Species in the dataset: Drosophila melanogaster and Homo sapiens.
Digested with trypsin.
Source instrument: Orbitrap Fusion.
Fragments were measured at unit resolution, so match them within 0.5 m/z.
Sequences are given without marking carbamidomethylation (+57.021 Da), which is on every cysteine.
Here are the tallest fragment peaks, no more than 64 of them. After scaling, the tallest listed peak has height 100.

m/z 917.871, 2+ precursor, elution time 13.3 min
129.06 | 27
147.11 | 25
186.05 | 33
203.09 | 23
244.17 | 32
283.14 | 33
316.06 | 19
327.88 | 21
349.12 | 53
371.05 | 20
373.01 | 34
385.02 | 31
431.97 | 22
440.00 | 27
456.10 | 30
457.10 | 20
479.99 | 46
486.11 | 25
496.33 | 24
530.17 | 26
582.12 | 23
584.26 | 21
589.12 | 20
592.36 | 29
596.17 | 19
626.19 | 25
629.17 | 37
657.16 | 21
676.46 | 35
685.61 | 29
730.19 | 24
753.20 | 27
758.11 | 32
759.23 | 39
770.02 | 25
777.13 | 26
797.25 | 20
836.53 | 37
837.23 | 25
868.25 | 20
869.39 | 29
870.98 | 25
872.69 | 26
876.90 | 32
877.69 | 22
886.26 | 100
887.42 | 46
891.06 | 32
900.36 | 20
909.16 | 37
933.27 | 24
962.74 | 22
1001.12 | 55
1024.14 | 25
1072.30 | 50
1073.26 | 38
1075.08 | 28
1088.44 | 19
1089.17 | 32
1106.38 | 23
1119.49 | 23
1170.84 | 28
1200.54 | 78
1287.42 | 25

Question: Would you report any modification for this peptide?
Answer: Yes (oxidation on M5).

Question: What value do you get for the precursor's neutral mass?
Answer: Taking the proton mass 1.00728 off the m/z and then multiplying by 2 gives 1833.727 Da.

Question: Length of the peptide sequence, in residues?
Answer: A total of 18 residues.

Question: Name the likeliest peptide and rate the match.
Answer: GSQGM(+15.99)ASGAADQYDMSSR (99%)

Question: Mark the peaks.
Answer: 349.12 is y3, 479.99 is y4, 530.17 is b6-H2O, 753.20 is y14^2, 758.11 is y6, 868.25 is y7-H2O, 886.26 is y7, 887.42 is y7 iso1, 909.16 is precursor-H2O^2, 1001.12 is y8, 1072.30 is y9, 1073.26 is y9 iso1, 1200.54 is y11, 1287.42 is y12

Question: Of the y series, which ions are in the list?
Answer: y3, y4, y6, y7, y8, y9, y11, y12 and y14.